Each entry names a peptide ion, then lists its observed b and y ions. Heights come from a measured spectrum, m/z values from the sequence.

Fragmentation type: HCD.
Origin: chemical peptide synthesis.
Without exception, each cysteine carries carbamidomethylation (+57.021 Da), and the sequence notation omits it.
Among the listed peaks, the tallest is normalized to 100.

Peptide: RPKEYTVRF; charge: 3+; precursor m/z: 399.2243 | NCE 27
-----
166.086 = 6 y1
211.132 = 1 y3++
254.161 = 40 b2
256.153 = 26 b4++
261.655 = 5 y4++
322.187 = 16 y2
337.685 = 19 b5++
343.187 = 6 y5++
382.256 = 35 b3
388.208 = 3 b6++
421.256 = 47 y3
471.756 = 9 y7++
511.299 = 30 b4
515.793 = 2 b8++
520.282 = 9 y8++
522.303 = 100 y4
674.362 = 4 b5
685.367 = 59 y5
814.409 = 16 y6
942.504 = 1 y7
1039.557 = 1 y8
-----

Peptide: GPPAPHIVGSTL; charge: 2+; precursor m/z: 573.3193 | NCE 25
-----
132.102 = 24 y1
155.081 = 40 b2
233.150 = 18 y2
252.134 = 8 b3
320.182 = 2 y3
323.171 = 14 b4
377.203 = 3 y4
385.221 = 2 b8++
457.248 = 3 b10++
476.271 = 8 y5
496.282 = 7 y10++
507.772 = 20 b11++
557.283 = 3 b6
589.356 = 3 y6
670.367 = 11 b7
726.414 = 3 y7
769.436 = 17 b8
823.467 = 29 y8
826.457 = 7 b9
894.504 = 8 y9
913.489 = 20 b10
991.557 = 100 y10
1014.537 = 20 b11
-----

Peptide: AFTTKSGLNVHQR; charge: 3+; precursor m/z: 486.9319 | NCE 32
-----
175.119 = 21 y1
219.113 = 43 b2
220.622 = 24 y3++
270.156 = 9 y4++
303.178 = 38 y2
318.671 = 2 b6++
320.160 = 9 b3
327.178 = 9 y5++
383.720 = 4 y6++
412.230 = 9 y7++
440.236 = 92 y3
455.746 = 35 y8++
460.745 = 2 b9++
519.794 = 72 y9++
539.305 = 28 y4
549.303 = 6 b5
570.318 = 57 y10++
620.841 = 100 y11++
636.335 = 9 b6
653.348 = 41 y5
693.357 = 5 b7
694.376 = 17 y12++
766.432 = 11 y6
806.441 = 6 b8
823.453 = 38 y7
910.485 = 95 y8
920.484 = 6 b9
1019.552 = 2 b10
1038.580 = 15 y9
1139.628 = 2 y10
-----